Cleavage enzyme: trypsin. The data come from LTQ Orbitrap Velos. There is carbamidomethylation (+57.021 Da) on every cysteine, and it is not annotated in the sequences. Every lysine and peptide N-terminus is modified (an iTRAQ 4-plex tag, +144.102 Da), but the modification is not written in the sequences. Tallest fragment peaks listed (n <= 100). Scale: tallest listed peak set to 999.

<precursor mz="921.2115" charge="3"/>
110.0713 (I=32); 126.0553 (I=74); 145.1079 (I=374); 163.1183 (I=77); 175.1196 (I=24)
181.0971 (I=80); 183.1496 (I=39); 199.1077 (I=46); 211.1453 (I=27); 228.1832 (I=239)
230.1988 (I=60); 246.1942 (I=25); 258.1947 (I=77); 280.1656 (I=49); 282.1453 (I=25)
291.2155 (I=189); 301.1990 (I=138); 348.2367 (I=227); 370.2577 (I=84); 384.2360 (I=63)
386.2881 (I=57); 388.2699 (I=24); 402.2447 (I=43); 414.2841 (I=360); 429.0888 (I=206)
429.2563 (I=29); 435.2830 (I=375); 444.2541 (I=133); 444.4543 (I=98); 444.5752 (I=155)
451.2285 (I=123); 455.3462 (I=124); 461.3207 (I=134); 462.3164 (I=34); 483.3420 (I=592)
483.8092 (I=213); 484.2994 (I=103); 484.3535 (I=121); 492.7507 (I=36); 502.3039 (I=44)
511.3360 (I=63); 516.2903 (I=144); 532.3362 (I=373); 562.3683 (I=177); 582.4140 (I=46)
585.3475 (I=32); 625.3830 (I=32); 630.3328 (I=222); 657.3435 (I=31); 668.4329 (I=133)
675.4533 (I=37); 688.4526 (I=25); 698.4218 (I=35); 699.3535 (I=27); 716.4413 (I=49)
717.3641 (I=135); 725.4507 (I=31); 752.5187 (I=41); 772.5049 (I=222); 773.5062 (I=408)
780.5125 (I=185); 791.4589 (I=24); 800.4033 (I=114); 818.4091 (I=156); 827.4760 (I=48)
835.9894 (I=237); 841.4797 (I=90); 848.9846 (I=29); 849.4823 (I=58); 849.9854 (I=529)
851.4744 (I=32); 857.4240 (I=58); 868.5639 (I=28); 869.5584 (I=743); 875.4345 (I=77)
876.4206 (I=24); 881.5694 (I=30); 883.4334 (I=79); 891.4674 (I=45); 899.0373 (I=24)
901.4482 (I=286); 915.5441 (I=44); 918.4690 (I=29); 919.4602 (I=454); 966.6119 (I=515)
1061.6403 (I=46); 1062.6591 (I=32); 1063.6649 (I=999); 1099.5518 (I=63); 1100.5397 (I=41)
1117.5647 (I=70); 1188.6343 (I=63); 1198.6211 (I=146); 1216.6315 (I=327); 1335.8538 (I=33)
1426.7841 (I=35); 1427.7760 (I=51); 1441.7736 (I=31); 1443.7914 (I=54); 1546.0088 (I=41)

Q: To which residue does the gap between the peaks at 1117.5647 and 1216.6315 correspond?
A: For a gap of 99.0668, the match is valine (V), with residue mass 99.0684.

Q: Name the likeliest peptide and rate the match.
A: IGSNNSTTPTVPLKPPPPLTLGK
Reliability: 0.99

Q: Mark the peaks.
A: 145.1079 -> cleaved tag, 181.0971 -> int TP-H2O, 183.1496 -> int PL-CO, 199.1077 -> int TP, 211.1453 -> int PL, 230.1988 -> a1, 258.1947 -> b1, 291.2155 -> y1, 348.2367 -> y2, 370.2577 -> int KP, 384.2360 -> b3-H2O, 386.2881 -> int LK, 402.2447 -> b3, 435.2830 -> y7++, 461.3207 -> y3, 462.3164 -> y3 isotope, 483.3420 -> int PLK, 483.8092 -> y8++, 484.3535 -> int PLK isotope, 502.3039 -> int PPPPL, 516.2903 -> b4, 532.3362 -> y9++, 562.3683 -> y4, 582.4140 -> int VPLK, 630.3328 -> b5, 668.4329 -> y10++, 675.4533 -> y5, 699.3535 -> b6-H2O, 717.3641 -> b6, 772.5049 -> y6, 773.5062 -> y12++, 780.5125 -> int PTVPLK, 800.4033 -> b7-H2O, 818.4091 -> b7, 841.4797 -> b14-NH3++, 849.9854 -> b14++, 869.5584 -> y7, 891.4674 -> a8, 901.4482 -> b8-H2O, 915.5441 -> p-NH3+++, 919.4602 -> b8, 966.6119 -> y8, 1063.6649 -> y9, 1099.5518 -> b10-H2O, 1100.5397 -> b10-NH3, 1117.5647 -> b10, 1188.6343 -> a11, 1198.6211 -> b11-H2O, 1216.6315 -> b11, 1335.8538 -> y10, 1546.0088 -> y12

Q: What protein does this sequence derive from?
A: Integrator complex subunit 12 (INTS12, Q96CB8), residues 348 to 370.

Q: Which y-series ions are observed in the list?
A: y1, y2, y3, y4, y5, y6, y7, y8, y9, y10 and y12.

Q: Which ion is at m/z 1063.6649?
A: Identity of m/z 1063.6649: y9 - the last 9 residues (PPPPLTLGK), charge 1+.